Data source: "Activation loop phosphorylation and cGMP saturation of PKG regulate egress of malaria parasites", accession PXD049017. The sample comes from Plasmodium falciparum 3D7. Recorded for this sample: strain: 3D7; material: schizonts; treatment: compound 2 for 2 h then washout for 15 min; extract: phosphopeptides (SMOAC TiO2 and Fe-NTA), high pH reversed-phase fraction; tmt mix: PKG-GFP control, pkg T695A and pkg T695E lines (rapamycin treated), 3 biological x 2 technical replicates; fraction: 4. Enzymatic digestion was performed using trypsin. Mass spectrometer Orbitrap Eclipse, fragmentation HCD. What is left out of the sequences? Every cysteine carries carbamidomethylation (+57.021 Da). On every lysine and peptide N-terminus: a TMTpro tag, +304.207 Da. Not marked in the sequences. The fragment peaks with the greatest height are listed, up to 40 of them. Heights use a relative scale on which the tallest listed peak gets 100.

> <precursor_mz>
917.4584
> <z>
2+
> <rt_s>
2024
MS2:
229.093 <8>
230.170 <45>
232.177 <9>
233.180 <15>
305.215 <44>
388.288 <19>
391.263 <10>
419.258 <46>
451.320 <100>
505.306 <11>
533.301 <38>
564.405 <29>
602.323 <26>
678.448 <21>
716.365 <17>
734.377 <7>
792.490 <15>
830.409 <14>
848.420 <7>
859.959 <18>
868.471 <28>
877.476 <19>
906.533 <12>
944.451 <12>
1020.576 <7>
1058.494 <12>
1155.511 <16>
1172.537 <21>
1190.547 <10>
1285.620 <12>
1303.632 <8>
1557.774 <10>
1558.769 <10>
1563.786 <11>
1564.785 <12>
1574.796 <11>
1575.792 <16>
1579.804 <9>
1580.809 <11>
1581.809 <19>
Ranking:
1. NNS(+79.97)NNNNNIK, 0.99
Error: -0.3 ppm; Intensity explained: 63%; Protein: Zinc finger protein, putative (PF3D7_1468400, A0A144A3J8); Position in protein: 386-395; Neutral mass: 1832.902 Da; Stretches of unproven order: S3-N4
Annotated peaks: 229.093 (internal NN), 305.215 (intact tag), 391.263 (a1), 419.258 (b1), 451.320 (y1), 505.306 (a2), 533.301 (b2), 564.405 (y2), 602.323 (b3-H3PO4), 678.448 (y3), 716.365 (b4-H3PO4), 792.490 (y4), 830.409 (b5-H3PO4), 868.471 (precursor-H3PO4++), 906.533 (y5), 944.451 (b6-H3PO4), 1020.576 (y6), 1058.494 (b7-H3PO4), 1172.537 (b8-H3PO4), 1285.620 (b9-H3PO4)